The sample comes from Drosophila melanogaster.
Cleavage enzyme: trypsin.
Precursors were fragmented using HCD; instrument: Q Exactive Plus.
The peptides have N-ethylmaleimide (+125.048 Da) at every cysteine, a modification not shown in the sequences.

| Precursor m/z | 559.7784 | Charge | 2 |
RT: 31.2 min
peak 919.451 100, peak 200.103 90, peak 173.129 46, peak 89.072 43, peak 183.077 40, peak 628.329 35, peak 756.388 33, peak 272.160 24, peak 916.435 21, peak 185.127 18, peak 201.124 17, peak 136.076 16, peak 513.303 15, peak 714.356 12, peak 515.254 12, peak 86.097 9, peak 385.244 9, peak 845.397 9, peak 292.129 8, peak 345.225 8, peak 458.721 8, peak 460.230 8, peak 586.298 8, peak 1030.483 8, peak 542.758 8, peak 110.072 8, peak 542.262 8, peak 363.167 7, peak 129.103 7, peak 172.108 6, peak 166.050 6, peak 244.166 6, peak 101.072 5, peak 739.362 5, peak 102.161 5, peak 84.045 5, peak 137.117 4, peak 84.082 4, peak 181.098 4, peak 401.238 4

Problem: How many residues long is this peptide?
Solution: It contains 9 residues.

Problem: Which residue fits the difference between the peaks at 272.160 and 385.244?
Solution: Taking the difference yields 113.084, in agreement with leucine or isoleucine (L/I), residue mass 113.084.

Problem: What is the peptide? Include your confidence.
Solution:
1) AQYQDQLSR(+10)	high

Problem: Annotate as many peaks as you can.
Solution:
| m/z | ion |
|---|---|
| 185.127 | y(1) |
| 272.160 | y(2) |
| 385.244 | y(3) |
| 513.303 | y(4) |
| 628.329 | y(5) |
| 756.388 | y(6) |
| 919.451 | y(7) |
| 460.230 | y(7)^2 |
| 200.103 | b(2) |
| 363.167 | b(3) |
| 739.362 | y(6)-NH3 |
| 1030.483 | y(8)-NH3 |
| 515.254 | y(8)-H2O^2 |
| 183.077 | b(2)-NH3 |
| 172.108 | a(2) |
| 173.129 | int LS-CO |
| 201.124 | int LS |
| 292.129 | int QY |
| 84.045 | imm(Q-NH3) |
| 86.097 | imm(L/I) |
| 101.072 | imm(Q) |
| 136.076 | imm(Y) |